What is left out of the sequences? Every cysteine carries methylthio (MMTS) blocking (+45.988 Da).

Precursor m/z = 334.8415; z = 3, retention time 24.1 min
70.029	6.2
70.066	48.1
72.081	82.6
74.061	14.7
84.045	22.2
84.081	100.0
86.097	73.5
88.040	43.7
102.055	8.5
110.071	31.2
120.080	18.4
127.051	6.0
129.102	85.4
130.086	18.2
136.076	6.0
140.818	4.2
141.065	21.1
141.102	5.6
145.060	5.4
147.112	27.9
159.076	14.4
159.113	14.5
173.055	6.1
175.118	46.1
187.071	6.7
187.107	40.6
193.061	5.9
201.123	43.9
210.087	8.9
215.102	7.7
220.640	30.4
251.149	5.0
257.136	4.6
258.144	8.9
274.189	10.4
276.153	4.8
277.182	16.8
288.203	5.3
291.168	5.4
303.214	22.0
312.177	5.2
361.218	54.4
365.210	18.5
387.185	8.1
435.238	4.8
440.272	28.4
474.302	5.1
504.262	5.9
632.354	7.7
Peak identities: 70.066: imm P; 72.081: imm V; 74.061: y1^2; 84.045: imm E-18; 84.081: imm K-17; 88.040: a1; 102.055: imm E; 129.102: y1-18; 130.086: y1-17; 145.060: a2; 147.112: y1; 173.055: b2; 258.144: y2-18; 276.153: y2; 365.210: y6^2; 387.185: y3-18; 435.238: y8-18^2; 504.262: y4; 632.354: y5
Call: DGTPKVEEK
Certainty: 99%
Modifications: none
Formula: C42H71N11O17
Monoisotopic mass: 1001.5029 Da
Precursor error: -0.3 ppm
Intensity explained: 48%
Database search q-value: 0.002
Protein: Ubiquitin-binding protein CUE5 (CUE5, Q08412)
Order not fixed by the main ion series: D1-G2, V6-E7

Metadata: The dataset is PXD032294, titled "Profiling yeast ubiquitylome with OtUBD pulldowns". Sampled organism(s): Saccharomyces cerevisiae. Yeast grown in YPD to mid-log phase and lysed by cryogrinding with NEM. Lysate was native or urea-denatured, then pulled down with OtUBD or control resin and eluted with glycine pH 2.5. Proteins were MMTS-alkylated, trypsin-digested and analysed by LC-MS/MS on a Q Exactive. Experimental condition: material: whole cell lysate, affinity pulldown eluate; medium: YPD; time: mid-exponential phase. Protease: trypsin. The mass spectrometer used for acquisition was Q Exactive.